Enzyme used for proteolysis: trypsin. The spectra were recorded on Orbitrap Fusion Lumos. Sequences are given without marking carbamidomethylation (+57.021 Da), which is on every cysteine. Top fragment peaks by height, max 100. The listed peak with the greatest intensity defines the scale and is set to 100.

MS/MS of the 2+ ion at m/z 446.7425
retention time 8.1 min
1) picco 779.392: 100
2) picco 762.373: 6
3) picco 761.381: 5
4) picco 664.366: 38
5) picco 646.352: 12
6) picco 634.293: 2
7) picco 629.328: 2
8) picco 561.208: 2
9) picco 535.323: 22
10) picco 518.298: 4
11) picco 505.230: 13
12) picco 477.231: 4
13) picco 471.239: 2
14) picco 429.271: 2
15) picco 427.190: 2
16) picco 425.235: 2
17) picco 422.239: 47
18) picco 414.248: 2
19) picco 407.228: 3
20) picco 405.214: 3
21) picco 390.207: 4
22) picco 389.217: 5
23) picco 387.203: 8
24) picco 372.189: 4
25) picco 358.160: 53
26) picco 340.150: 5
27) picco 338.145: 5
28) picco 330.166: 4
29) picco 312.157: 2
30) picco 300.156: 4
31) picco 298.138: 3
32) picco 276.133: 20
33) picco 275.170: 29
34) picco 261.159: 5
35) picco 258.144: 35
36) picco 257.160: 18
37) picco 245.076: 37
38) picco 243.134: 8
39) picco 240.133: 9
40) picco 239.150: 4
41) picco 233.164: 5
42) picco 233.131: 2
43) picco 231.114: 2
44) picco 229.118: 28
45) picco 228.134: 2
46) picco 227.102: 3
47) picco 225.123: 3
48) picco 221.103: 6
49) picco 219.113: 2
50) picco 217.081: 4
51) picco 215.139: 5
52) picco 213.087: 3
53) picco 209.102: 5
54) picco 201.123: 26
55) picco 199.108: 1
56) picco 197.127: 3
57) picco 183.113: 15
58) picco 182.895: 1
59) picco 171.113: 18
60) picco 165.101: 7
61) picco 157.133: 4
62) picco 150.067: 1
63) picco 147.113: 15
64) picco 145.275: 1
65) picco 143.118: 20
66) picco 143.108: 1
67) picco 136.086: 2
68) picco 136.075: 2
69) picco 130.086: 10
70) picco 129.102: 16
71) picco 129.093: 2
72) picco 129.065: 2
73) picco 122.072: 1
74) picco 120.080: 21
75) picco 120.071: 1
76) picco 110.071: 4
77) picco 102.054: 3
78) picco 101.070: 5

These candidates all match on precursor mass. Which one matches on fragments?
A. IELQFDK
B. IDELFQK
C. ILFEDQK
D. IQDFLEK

Best fit: B
Compare the matched b and y ions: 4 for A, 9 for B, 4 for C and 3 for D.

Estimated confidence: 99%
Peak identities:
- y1, 147.113
- y2, 275.170
- y3, 422.239
- y4, 535.323
- y5, 664.366
- y6, 779.392
- b2, 229.118
- b3, 358.160
- b4, 471.239
- y1-H2O, 129.102
- y1-NH3, 130.086
- y2-H2O, 257.160
- y2-NH3, 258.144
- y3-NH3, 405.214
- y4-NH3, 518.298
- y5-H2O, 646.352
- y6-H2O, 761.381
- b3-H2O, 340.150
- a2, 201.123
- a3, 330.166
- internal-EL-CO, 215.139
- internal-DE-CO, 217.081
- internal-EL-H2O, 225.123
- internal-LF-CO, 233.164
- internal-EL, 243.134
- internal-DE, 245.076
- internal-LF, 261.159
- internal-FQ, 276.133
- internal-LFQ, 389.217
- internal-DELF, 505.230
- Q immonium, 101.070
- E immonium, 102.054
- F immonium, 120.080